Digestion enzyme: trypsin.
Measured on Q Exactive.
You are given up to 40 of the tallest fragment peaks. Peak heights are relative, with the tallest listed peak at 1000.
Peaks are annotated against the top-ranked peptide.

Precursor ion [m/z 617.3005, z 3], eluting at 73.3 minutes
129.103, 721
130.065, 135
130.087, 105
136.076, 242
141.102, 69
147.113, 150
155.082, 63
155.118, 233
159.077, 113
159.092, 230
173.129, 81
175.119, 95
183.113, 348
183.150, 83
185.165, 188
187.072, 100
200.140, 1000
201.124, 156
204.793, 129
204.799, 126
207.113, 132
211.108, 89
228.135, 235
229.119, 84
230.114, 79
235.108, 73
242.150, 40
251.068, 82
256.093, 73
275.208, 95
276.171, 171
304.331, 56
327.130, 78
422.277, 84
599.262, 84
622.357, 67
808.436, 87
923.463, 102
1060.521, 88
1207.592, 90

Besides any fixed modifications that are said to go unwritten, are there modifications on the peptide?
No, nothing to report.

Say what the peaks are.
147.113 y1+ +K, 275.208 y2+ +K, 422.277 y3+ +F, 622.357 y5+ +AE, 808.436 y6+ +W, 923.463 y7+ +D, 1060.521 y8+ +H, 1207.592 y9+ +F, 228.135 b2+ +NL, 129.103 y1-H2O+, 130.087 y1-NH3+, 211.108 b2-NH3+, 200.140 a2+, 230.114 internal ASA, 159.092 imm(W)

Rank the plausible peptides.
1. NLDASAAFHDWAEFKK (prob. 0.99)

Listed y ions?
y1, y2, y3, y5, y6, y7, y8 and y9.